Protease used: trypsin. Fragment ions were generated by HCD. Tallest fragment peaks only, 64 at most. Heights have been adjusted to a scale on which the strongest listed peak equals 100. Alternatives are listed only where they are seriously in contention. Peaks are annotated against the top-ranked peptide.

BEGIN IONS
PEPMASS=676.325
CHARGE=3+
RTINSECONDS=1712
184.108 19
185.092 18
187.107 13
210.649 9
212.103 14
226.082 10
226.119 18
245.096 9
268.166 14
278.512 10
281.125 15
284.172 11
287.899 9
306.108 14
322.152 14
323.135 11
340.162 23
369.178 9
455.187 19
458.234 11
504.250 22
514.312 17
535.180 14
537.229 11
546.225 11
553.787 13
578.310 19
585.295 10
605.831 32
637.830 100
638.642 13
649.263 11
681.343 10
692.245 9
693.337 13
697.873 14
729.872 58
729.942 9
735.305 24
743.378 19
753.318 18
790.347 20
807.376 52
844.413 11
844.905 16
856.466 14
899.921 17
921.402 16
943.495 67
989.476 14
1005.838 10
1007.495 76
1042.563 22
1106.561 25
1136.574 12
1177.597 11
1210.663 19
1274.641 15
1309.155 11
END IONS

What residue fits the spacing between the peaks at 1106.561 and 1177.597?
Gap 71.036: alanine (A), residue mass 71.037.

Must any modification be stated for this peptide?
Yes, the following: oxidation on M16.

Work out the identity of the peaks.
y4	578.310
y5	693.337
y6	807.376
y8	1007.495
y8^2	504.250
y9	1106.561
y9^2	553.787
y10	1177.597
y11	1274.641
y11^2	637.830
y12^2	681.343
y13^2	729.872
y15^2	844.413
b2	212.103
b3	340.162
b7	753.318
b9	921.402
y4-CH4SO	514.312
y6-CH4SO	743.378
y6-NH3	790.347
y7-CH4SO	856.466
y8-CH4SO	943.495
y8-H2O	989.476
y9-CH4SO	1042.563
y11-CH4SO^2	605.831
y13-CH4SO^2	697.873
y16-NH3^2	899.921
b3-H2O	322.152
b3-NH3	323.135
b6-NH3	649.263
b7-H2O	735.305
a2	184.108
int PS	185.092
int VS	187.107
int PQ	226.119
int PAV	268.166
int PQND	455.187

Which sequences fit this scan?
NPQNDPSPAVSLNDQM[+15.9949]KR
Estimated confidence: 0.99

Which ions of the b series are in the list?
b2, b3, b7 and b9.